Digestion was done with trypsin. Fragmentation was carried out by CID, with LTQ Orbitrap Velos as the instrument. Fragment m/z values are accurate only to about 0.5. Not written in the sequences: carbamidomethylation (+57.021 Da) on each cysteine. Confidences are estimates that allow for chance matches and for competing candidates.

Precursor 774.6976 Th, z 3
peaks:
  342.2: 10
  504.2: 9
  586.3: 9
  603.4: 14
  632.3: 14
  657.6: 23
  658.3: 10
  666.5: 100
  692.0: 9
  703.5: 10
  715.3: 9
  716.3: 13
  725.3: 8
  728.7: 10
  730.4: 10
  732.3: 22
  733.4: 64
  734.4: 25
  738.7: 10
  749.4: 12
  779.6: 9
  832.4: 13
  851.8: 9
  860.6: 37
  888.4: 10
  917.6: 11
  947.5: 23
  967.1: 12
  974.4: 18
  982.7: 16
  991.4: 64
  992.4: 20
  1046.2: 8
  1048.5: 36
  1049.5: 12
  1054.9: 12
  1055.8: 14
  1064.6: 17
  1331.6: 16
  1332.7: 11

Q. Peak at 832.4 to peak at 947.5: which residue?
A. That is a gap of 115.1, so it matches aspartate (D) (residue mass 115.0).

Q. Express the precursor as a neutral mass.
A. Result 2321.071 Da; calc: (m/z − 1.00728) × 3.

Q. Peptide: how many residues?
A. 20 residues long.

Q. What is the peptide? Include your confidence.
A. NVQFNYPQPSVTDVTQNSFH
Confidence: 99%

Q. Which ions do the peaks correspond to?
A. b3 (342.2), y4 (504.2), b5-NH3 (586.3), b5 (603.4), y5 (632.3), y12 2+ (666.5), y6-H2O (715.3), y6-NH3 (716.3), y13 2+ (730.4), y6 (733.4), y6 13C (734.4), b6-NH3 (749.4), y7 (832.4), y15 2+ (860.6), y16 2+ (917.6), y8 (947.5), b17 2+ (967.1), b8-NH3 (974.4), b8 or y17 2+ (991.4), y18-H2O 2+ (1046.2), y9 (1048.5), y9 13C (1049.5), y18 2+ (1054.9), y12 (1331.6), y12 13C (1332.7)

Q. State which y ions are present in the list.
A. y4, y5, y6, y7, y8, y9, y12, y13, y15, y16 and y18.

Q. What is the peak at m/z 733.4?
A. For m/z 733.4, the assignment is y6: the last 6 residues (TQNSFH), charge 1+.

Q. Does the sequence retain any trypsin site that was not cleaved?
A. No, none.